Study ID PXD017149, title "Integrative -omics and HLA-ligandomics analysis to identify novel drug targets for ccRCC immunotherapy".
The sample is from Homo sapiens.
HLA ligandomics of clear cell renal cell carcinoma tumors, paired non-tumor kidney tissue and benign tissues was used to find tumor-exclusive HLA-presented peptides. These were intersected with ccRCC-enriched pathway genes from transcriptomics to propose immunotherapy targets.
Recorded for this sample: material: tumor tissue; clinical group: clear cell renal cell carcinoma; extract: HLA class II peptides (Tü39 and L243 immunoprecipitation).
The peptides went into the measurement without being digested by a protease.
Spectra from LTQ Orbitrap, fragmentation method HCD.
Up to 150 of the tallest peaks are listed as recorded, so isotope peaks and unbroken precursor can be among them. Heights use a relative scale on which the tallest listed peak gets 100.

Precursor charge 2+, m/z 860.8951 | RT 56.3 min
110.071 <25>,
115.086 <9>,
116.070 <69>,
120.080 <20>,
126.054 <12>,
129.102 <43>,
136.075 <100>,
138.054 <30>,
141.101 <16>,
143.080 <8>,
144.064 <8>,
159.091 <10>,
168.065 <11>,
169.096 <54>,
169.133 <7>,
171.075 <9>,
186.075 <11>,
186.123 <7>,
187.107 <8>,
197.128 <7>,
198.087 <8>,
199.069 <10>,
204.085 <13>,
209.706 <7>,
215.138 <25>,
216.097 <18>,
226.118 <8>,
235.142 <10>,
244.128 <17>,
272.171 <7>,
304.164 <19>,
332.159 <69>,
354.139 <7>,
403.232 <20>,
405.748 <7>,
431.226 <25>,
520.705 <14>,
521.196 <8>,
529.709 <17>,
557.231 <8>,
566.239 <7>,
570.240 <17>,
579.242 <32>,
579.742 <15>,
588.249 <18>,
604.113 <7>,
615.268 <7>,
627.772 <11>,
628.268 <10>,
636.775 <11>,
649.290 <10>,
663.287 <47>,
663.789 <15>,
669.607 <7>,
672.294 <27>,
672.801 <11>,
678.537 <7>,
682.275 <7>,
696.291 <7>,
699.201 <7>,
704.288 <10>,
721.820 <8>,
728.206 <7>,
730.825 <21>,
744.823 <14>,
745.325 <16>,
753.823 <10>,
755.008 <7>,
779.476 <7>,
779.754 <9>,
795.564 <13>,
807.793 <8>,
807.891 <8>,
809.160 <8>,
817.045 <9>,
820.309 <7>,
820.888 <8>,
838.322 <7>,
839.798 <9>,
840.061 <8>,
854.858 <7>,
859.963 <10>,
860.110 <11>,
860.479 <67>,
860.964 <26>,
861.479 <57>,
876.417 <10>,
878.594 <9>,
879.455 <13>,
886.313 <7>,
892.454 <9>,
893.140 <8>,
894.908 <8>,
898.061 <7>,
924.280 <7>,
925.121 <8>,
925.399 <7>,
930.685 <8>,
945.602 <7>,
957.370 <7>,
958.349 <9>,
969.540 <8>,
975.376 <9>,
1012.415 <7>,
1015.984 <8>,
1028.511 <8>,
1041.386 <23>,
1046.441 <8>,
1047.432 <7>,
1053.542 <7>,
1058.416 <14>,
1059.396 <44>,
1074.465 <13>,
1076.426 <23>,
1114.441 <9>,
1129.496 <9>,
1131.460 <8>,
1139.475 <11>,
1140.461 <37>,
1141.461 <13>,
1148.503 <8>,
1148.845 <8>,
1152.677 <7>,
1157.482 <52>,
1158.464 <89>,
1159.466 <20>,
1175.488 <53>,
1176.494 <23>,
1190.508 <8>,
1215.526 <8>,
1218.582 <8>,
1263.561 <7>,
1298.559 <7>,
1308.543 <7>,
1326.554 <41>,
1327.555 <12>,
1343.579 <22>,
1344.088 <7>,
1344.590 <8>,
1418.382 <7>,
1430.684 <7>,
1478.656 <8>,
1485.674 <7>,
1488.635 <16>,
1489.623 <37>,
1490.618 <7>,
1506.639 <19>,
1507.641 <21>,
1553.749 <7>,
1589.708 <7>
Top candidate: QSTYDQDHTVPAYVP (99%)
Mods: none
Elemental formula: C76H109N19O27
Error: +0.9 ppm
Explained intensity: 52%
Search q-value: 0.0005
Organism: Homo sapiens
Precursor neutral mass: 1719.776 Da
Stretches of unproven order: Q1-S2, T3-D7
Annotation:
110.071  imm H
116.070  y1
136.075  imm Y
141.101  internal PA-CO
169.096  internal PA
197.128  y2-H2O
198.087  b2-H2O
199.069  b2-NH3
215.138  y2
216.097  b2
332.159  internal PAY
354.139  internal DHT
431.226  y4-H2O
529.709  b9-H2O 2+
579.242  b10-H2O 2+
579.742  b10-H2O 2+ 13C
588.249  b10 2+
627.772  b11-H2O 2+
628.268  b11-H2O 2+ 13C
636.775  b11 2+
663.287  b12-H2O 2+
663.789  b12-H2O 2+ 13C
672.294  b12 2+
672.801  b12 2+ 13C
744.823  b13-H2O 2+
745.325  b13-H2O 2+ 13C
753.823  b13 2+
820.309  b7-H2O
838.322  b7
957.370  b8-H2O
958.349  b8-NH3
975.376  b8
1058.416  b9-H2O
1059.396  b9-NH3
1076.426  b9
1157.482  b10-H2O
1158.464  b10-NH3
1159.466  b10-NH3 13C
1175.488  b10
1176.494  b10 13C
1326.554  b12-NH3
1327.555  b12-NH3 13C
1343.579  b12
1344.590  b12 13C
1478.656  a13
1488.635  b13-H2O
1489.623  b13-NH3
1490.618  b13-NH3 13C
1506.639  b13
1507.641  b13 13C